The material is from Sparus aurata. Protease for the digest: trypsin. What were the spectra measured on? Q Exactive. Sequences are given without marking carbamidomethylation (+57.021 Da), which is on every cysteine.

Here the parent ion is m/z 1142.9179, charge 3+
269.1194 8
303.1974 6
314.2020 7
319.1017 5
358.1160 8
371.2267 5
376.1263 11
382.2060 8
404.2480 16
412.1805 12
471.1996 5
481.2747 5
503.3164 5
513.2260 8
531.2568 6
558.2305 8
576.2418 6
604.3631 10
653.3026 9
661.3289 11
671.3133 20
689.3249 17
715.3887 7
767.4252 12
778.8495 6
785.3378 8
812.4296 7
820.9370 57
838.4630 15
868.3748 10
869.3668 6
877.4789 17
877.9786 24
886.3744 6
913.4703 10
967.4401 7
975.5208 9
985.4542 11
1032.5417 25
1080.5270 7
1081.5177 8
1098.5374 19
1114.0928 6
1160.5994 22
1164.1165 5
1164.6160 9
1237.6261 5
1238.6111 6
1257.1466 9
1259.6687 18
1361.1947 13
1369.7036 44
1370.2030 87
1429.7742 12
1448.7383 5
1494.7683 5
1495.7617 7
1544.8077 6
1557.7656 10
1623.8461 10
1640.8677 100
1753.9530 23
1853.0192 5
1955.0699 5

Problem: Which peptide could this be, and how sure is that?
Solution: SLIGCGTPQGETSANTVLPNGLVQGHAYTVTGVK
P(correct): 99%
Alternatives: -

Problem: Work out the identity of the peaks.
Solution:
y16	1640.8677
y27^2+i	1370.2030
y16^2	820.9370
y27^2	1369.7036
y10	1032.5417
y17^2+i	877.9786
y17	1753.9530
y11	1160.5994
b7-H2O	671.3133
y12	1259.6687
y17^2	877.4789
b7	689.3249
y4	404.2480
y8	838.4630
y27-NH3^2	1361.1947
internal PQGE	412.1805
y7	767.4252
y14	1429.7742
internal GCGT	376.1263
a7	661.3289
y6	604.3631
y16-NH3	1623.8461
y25^2	1257.1466
y23^2+i	1164.6160
y9	975.5208
internal PQGET	513.2260
internal LPNG	382.2060
b3	314.2020
y14^2	715.3887
y16-NH3^2	812.4296
y3	303.1974
b5	531.2568
b4	371.2267
y18	1853.0192
y5	503.3164
internal PNGLV	481.2747
y29^2	1448.7383
y23^2	1164.1165

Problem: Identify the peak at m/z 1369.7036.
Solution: That's y27^2 at m/z 1369.7036, in other words the last 27 residues (PQGETSANTVLPNGLVQGHAYTVTGVK), charge 2+.